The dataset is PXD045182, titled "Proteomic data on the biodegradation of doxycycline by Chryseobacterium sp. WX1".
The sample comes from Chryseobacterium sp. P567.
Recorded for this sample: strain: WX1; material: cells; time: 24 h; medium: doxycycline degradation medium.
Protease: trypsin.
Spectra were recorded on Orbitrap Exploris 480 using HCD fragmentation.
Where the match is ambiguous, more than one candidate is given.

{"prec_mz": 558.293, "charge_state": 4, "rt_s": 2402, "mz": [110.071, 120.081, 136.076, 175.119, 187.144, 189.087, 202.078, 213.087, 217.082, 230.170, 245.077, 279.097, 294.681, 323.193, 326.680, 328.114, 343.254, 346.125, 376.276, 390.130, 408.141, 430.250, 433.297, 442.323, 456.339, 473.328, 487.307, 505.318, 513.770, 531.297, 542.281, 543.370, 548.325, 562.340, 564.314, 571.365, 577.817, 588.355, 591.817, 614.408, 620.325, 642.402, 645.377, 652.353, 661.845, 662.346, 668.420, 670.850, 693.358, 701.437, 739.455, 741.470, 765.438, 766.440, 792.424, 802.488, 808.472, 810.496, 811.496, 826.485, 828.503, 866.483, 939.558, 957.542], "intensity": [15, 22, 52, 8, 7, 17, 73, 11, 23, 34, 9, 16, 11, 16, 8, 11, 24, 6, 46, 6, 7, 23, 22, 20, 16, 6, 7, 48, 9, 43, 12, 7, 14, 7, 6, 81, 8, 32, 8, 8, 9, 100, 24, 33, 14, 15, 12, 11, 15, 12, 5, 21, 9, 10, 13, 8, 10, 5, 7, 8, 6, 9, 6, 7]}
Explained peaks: 136.076 Y immonium, 189.087 internal-SE-CO, 217.082 internal-SE, 230.170 intact tag, 245.077 internal-DE, 279.097 internal-YD, 294.681 y3-CH4SO²⁺, 326.680 y3²⁺, 328.114 internal-DET-H2O, 343.254 b1, 346.125 internal-DET, 376.276 y1, 390.130 internal-EYD-H2O, 408.141 internal-EYD, 442.323 b2, 487.307 y2-H2O, 505.318 y2, 543.370 a3, 571.365 b3, 588.355 y3-CH4SO, 614.408 a4, 642.402 b4, 652.353 y3, 701.437 y4-CH4SO, 741.470 b5, 765.438 y4, 802.488 y5-CH4SO, 810.496 b6-H2O, 828.503 b6, 866.483 y5, 957.542 b7
Candidate sequences:
- [TMT6plex]-LVEAVSEYDETLM[Oxidation]EK[TMT6plex] | confident
Elemental formula: C92[13C]8H162N18[15N]2O34S | Monoisotopic mass: 2229.1492 Da | Matched intensity: 58% | Backbone bonds with an ion: 12 of 14 | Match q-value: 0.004 | Protein match: Elongation factor G (fusA, A0A1Z3W7D5) | Position in protein: 226-240 | Precursor neutral mass: 2229.143 Da